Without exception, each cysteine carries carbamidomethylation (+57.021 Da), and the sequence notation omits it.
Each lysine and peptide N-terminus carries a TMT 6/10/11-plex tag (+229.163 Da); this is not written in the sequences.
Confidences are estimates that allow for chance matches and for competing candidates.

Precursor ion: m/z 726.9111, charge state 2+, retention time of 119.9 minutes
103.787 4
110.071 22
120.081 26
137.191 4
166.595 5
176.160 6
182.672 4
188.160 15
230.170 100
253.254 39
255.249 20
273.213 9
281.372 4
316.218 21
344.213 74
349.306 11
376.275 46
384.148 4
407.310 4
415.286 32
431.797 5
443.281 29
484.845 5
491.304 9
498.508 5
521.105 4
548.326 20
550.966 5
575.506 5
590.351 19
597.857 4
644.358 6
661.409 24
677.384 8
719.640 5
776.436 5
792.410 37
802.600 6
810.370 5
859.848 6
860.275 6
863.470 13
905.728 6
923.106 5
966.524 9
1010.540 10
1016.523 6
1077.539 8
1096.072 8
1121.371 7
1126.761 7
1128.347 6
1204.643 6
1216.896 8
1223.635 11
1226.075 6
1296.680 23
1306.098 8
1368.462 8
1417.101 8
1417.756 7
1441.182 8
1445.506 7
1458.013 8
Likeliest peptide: NVFSDLGDK
Match confidence: secure, 99%
Runners-up: none found
Molecular formula: C59[13C]8H107N13[15N]2O20; Calculated monoisotopic mass: 1451.8026 Da; Explained intensity: 56%; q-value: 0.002; Species: Mytilus galloprovincialis
Labelled peaks:
intact tag: 230.170
b_1: 344.213
y_1: 376.275
b_5: 792.410
a_2: 415.286
b_2: 443.281
immonium F: 120.081
y_4: 661.409
a_1: 316.218
y_3: 548.326
b_3: 590.351
y_6: 863.470
y_7: 1010.540
y_2: 491.304
b_8: 1077.539
b_4: 677.384
y_5: 776.436

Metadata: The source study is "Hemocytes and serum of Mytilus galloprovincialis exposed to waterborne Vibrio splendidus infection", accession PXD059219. The material is from Mytilus galloprovincialis. Mediterranean mussels were challenged with waterborne Vibrio splendidus for 24 hours and hemolymph proteomes were compared with unchallenged controls. Hemocytes and serum were analysed separately, each as a TMT 10-plex of 5 control and 5 infected pools, fractionated into 8 high-pH fractions. Protease: trypsin. Acquisition instrument: LTQ Orbitrap Elite.